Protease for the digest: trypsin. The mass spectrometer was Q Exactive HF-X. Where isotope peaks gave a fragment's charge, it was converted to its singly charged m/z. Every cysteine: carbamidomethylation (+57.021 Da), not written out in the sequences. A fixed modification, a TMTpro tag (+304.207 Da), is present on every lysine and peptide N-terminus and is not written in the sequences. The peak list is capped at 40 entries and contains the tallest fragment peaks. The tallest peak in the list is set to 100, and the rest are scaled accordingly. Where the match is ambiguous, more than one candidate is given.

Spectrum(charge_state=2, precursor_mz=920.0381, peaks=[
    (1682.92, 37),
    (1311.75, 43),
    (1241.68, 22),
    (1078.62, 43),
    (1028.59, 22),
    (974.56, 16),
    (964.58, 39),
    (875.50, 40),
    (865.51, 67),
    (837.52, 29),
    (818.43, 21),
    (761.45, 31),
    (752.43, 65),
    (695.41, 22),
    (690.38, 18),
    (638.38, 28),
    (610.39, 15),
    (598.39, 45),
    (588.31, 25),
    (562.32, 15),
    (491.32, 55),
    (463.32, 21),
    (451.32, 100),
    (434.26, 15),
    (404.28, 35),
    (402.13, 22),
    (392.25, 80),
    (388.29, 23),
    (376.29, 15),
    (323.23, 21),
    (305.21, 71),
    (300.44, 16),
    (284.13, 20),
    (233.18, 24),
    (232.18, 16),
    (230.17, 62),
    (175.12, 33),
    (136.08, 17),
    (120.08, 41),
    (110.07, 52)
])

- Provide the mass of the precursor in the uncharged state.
  From (m/z − 1.00728) × 2 we get 1838.062 Da.

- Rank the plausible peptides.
  SVFGGLVNYFK
Certainty: 0.99

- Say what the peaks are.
  120.08 is F immonium | 136.08 is Y immonium | 305.21 is tag ion | 392.25 is b1 | 451.32 is y1 | 463.32 is a2 | 491.32 is b2 | 598.39 is y2 | 610.39 is a3 | 638.38 is b3 | 695.41 is b4 | 752.43 is b5 | 761.45 is y3 | 837.52 is a6 | 865.51 is b6 | 875.50 is y4 | 964.58 is b7 | 974.56 is y5 | 1078.62 is b8 | 1241.68 is b9

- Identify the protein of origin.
  Synaptosomal-associated protein 29 (SNAP29, O95721), residues 114 to 124.

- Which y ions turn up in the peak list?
  y1, y2, y3, y4 and y5.

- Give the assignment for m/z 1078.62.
  m/z 1078.62 represents b8, namely the first 8 residues (SVFGGLVN), charge 1+.

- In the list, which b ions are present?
  b1, b2, b3, b4, b5, b6, b7, b8 and b9.